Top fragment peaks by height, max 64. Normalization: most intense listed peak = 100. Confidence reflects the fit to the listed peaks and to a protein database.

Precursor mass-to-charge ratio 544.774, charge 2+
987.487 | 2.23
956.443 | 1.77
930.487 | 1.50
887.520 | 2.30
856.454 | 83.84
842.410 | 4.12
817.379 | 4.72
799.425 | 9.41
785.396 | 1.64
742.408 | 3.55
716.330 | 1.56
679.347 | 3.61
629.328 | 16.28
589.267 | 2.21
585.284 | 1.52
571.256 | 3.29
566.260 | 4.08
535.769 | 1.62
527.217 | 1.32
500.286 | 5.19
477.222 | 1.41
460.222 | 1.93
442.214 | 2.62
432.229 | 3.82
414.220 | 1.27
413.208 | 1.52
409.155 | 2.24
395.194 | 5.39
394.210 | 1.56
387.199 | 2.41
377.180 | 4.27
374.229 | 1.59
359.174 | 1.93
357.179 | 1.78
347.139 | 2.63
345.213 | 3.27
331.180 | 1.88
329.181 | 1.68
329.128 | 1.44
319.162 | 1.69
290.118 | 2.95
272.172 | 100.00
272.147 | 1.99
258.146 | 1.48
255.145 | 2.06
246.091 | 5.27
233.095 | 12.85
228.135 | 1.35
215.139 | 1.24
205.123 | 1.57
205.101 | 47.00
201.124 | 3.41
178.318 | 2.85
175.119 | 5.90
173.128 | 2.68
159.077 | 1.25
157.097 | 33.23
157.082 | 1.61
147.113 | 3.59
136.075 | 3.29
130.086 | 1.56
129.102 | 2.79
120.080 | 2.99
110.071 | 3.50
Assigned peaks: y1 = 175.119; y2 = 272.172; y3 = 387.199; y4 = 500.286; y5 = 629.328; y6 = 742.408; y7 = 799.425; y8 = 856.454; y9 = 987.487; b2 = 233.095; b3 = 290.118; b4 = 347.139; b5 = 460.222; b6 = 589.267; b8 = 817.379; y2-NH3 = 255.145; b4-H2O = 329.128; b5-H2O = 442.214; b6-H2O = 571.256; a2 = 205.101; a5 = 432.229; precursor-H2O++ = 535.769; internal-GGL = 228.135; internal-MGG = 246.091; internal-GGLE = 357.179; internal-MGGL = 359.174
Sequences that fit: {"TMGGLEIDPR": 0.99}
PTMs: none; Formula: C45H77N13O16S; Monoisotopic mass: 1087.5332 Da; Intensity explained: 73%; Stretches of unproven order: none

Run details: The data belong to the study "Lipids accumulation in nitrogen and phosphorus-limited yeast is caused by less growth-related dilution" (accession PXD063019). Species listed for the study: Yarrowia lipolytica and Rhodotorula toruloides. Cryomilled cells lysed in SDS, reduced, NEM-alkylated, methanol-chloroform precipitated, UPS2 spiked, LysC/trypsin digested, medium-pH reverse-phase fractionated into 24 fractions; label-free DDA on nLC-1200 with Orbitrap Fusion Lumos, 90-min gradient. Experimental condition: strain: IFO0880; material: cells; method: label-free data-dependent acquisition, Orbitrap Fusion Lumos. Protein cleavage by trypsin. Fragmentation mode: HCD.